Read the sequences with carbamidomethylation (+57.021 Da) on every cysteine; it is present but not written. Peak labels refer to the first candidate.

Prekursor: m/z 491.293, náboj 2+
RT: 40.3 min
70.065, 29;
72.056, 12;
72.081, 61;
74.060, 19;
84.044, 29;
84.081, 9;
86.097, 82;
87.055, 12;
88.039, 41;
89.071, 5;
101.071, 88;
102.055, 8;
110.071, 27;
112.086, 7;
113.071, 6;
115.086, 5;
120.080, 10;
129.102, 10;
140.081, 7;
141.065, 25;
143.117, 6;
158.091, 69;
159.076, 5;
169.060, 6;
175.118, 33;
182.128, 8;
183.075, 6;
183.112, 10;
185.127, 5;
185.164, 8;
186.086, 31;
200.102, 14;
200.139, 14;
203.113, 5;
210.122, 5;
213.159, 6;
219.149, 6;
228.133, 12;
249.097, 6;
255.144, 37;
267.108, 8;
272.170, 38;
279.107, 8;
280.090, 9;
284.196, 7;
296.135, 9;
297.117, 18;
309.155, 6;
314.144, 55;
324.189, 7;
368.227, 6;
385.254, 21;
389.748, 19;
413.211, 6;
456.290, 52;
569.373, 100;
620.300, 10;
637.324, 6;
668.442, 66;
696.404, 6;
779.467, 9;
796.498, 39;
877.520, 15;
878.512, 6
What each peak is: 70.065 imm P | 72.081 imm V | 84.044 imm Q-NH3 | 86.097 imm L/I | 87.055 a1 | 101.071 imm Q | 112.086 imm R-NH3 | 158.091 a2 | 169.060 b2-NH3 | 175.118 y1 | 185.127 LA internal | 185.164 VL-CO internal | 186.086 b2 | 200.102 AQ internal | 200.139 QV-CO internal | 213.159 VL internal | 228.133 QV internal | 255.144 y2-NH3 | 272.170 y2 | 284.196 VLA internal | 296.135 b3-H2O | 297.117 b3-NH3 | 314.144 b3 | 368.227 y3-NH3 | 385.254 y3 | 413.211 b4 | 456.290 y4 | 569.373 y5 | 668.442 y6 | 779.467 y7-NH3 | 796.498 y7
Ranked matches:
1. NAQVLALPR: confident, 99%
Explained intensity: 74% | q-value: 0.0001 | Species: Nitrospira moscoviensis

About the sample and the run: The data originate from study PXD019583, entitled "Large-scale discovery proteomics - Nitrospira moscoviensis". Sample species: Nitrospira moscoviensis. Enzyme used for proteolysis: trypsin. Tandem mass spectra were obtained on Q Exactive.